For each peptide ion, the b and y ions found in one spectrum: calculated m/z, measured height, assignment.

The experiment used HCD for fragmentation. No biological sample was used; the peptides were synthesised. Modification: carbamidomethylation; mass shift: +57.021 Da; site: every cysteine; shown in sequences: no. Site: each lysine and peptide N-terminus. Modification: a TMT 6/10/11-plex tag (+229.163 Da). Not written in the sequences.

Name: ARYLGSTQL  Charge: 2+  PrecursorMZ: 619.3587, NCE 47
132.102	100	y1
260.160	12	y2
301.207	78	b1
361.208	5	y3
367.232	12	b4(2+)
395.742	34	b5(2+)
439.258	41	b6(2+)
457.308	49	b2
489.782	17	b7(2+)
505.262	2	y5
553.811	7	b8(2+)
618.346	2	y6
620.372	12	b3
733.456	7	b4
790.477	12	b5
877.509	12	b6
937.510	2	y8
978.557	7	b7

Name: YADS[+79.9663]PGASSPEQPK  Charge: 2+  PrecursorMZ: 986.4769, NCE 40
376.276	21	y1
393.234	35	b1
464.271	20	b2
473.328	100	y2
579.298	47	b3
601.387	7	y3
730.430	1	y4
827.482	20	y5
914.514	4	y6
1001.547	4	y7
1072.584	3	y8
1226.658	4	y10

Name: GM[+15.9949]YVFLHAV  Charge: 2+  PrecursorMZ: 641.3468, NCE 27
189.123	2	y2
326.182	44	y3
439.266	6	y4
547.289	100	b7(2+)
582.807	76	b8(2+)
586.335	4	y5
597.290	2	b3
696.359	10	b4
843.427	18	b5
956.511	36	b6

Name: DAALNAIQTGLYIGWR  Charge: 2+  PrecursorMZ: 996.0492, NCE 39
175.119	55	y1
345.197	100	b1
361.198	7	y2
416.234	75	b2
418.220	15	y3
487.271	92	b3
531.304	13	y4
547.293	3	y9(2+)
600.355	39	b4
694.367	8	y5
714.398	69	b5
785.435	61	b6
807.451	3	y6
864.473	13	y7
898.520	30	b7
965.520	13	y8
1026.578	7	b8
1093.579	17	y9
1184.647	9	b10
1206.663	15	y10
1277.700	14	y11
1297.731	4	b11
1391.743	18	y12
1504.827	10	y13
1575.864	5	y14
1646.901	13	y15

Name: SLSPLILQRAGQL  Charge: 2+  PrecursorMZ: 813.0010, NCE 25
317.202	41	b1
430.286	59	b2
517.318	100	b3
544.320	12	y5
619.395	24	b9(2+)
747.454	59	b12(2+)
785.463	29	y7
840.539	35	b6
898.547	6	y8
953.623	12	b7
1081.682	6	b8
1108.684	53	y10
1195.716	29	y11
1308.800	12	y12

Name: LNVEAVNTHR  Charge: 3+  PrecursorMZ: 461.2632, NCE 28
156.593	2	y2(2+)
175.119	20	y1
207.116	4	y3(2+)
264.138	14	y4(2+)
312.178	14	y2
313.672	23	y5(2+)
343.254	9	b1
349.191	19	y6(2+)
413.226	29	y3
413.712	4	y7(2+)
457.297	89	b2
463.246	1	y8(2+)
527.268	100	y4
556.366	80	b3
626.337	33	y5
685.408	46	b4
697.374	44	y6
756.445	45	b5
826.417	8	y7
855.514	5	b6
969.557	1	b7

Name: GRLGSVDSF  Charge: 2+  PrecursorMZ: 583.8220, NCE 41
166.086	30	y1
253.118	14	y2
287.192	1	b1
307.203	2	b4(2+)
350.719	12	b5(2+)
400.253	6	b6(2+)
443.293	4	b2
457.766	100	b7(2+)
501.283	10	b8(2+)
613.398	3	b4
700.430	7	b5
799.499	4	b6
914.526	12	b7

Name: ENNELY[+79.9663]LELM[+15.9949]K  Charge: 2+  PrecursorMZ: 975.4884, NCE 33
359.213	59	b1
376.276	100	y1
473.256	32	b2
523.311	21	y2
587.299	32	b3
636.395	25	y3
716.341	56	b4
765.438	11	y4
829.425	40	b5
878.522	17	y5
1072.455	27	b6
1121.552	6	y6
1185.539	15	b7
1234.636	10	y7
1314.582	27	b8
1427.666	17	b9

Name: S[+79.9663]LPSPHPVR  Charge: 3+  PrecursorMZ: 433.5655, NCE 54
175.119	100	y1
254.653	3	y4(2+)
274.187	14	y2
371.240	60	y3
397.169	40	b1
508.299	8	y4
510.253	2	b2
605.352	5	y5
692.384	3	y6

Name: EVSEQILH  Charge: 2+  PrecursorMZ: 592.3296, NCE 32
156.077	67	y1
269.161	21	y2
359.213	5	b1
382.245	2	y3
458.281	8	b2
545.313	9	b3
674.356	24	b4
802.414	100	b5
915.498	68	b6
1028.583	37	b7

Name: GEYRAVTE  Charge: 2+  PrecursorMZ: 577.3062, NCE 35
148.060	30	y1
249.108	100	y2
287.192	8	b1
368.203	90	b4(2+)
403.722	31	b5(2+)
416.234	80	b2
453.256	38	b6(2+)
503.780	62	b7(2+)
579.298	21	b3
738.378	90	y6
867.421	15	y7

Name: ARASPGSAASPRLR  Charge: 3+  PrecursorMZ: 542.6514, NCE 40
175.119	100	y1
229.158	42	b2(2+)
264.676	12	b3(2+)
271.182	32	y4(2+)
288.203	22	y2
301.207	9	b1
308.192	27	b4(2+)
314.698	19	y5(2+)
350.217	20	y6(2+)
385.230	19	b6(2+)
385.735	22	y7(2+)
428.746	49	b7(2+)
429.251	29	y8(2+)
457.308	14	b2
464.264	73	b8(2+)
499.783	73	b9(2+)
506.288	26	y10(2+)
541.357	33	y4
549.804	16	y11(2+)
585.323	13	y12(2+)
628.389	21	y5
669.876	42	b12(2+)
699.426	21	y6
769.452	9	b6
770.463	10	y7
856.484	10	b7
857.495	9	y8
927.521	12	b8
1011.569	12	y10
1085.590	11	b10